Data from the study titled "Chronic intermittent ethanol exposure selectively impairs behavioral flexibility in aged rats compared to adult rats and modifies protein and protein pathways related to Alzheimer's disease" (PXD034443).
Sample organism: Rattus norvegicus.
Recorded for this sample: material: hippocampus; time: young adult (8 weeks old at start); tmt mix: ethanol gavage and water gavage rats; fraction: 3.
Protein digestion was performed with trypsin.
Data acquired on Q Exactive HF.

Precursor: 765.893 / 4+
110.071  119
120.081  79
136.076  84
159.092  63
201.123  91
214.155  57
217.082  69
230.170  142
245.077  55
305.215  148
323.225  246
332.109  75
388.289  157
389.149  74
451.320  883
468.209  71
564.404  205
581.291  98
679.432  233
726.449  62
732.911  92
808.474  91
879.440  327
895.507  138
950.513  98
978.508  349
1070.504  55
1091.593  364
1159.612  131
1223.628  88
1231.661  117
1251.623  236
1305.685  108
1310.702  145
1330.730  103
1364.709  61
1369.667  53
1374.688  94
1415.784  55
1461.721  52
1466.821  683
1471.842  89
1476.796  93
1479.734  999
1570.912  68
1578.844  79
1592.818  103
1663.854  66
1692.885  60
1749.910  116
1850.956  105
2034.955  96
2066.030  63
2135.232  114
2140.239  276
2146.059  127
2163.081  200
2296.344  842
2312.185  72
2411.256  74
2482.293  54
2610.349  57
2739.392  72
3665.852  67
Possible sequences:
- QLENLEQQK(+304.21)YDDEDISEDIK(+304.21) (confidence 0.90)
Modified residues: a TMTpro tag on K9 and a TMTpro tag on K20; Molecular formula: C119[13C]14H212N28[15N]4O49; Calculated mass: 3059.5432 Da; Source protein: V-type proton ATPase subunit H (Atp6v1h, A0A8I5ZWI2); Taxon: Rattus norvegicus; Neutral mass: 3059.543 Da; Order not shown by the fragments: Q1-K9, D11-I15
Peaks accounted for: 451.320: y1; 679.432: y3; 564.404: y2; 305.215: intact tag; 895.507: y5; 581.291: b5-NH3; 2034.955: b14-H2O; 808.474: y4; 136.076: immonium Y; 1578.844: b10; 332.109: int(SED); 468.209: b4-NH3; 214.155: a2; 1415.784: b9